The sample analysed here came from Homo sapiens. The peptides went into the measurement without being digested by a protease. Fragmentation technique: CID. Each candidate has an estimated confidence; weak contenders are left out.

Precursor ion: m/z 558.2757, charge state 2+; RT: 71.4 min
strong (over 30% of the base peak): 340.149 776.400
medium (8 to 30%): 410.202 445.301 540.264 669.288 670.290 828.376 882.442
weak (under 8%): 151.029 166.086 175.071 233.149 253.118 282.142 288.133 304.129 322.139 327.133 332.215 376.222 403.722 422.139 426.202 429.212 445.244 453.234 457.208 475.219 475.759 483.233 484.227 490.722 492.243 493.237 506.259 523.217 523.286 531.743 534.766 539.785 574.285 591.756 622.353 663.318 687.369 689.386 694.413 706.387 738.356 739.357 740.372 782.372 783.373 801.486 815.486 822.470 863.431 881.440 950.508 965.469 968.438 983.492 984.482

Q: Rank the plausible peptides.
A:
  [Gln->pyro-Glu]-QYM[Oxidation]KIISSF 99%

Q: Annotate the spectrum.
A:
y1	166.086
internal SS	175.071
y2	253.118
y3-H2O	322.139
y3	340.149
b3	422.139
y4	453.234
b5	663.318
y6	694.413
b6	776.400
b7	863.431
Probably mixed in: YYVGGEIVTI [z=2] - y2 233.149, b2 327.133, y3 332.215, b3 426.202, y4 445.301, b6 669.288, b7 782.372, b8 881.440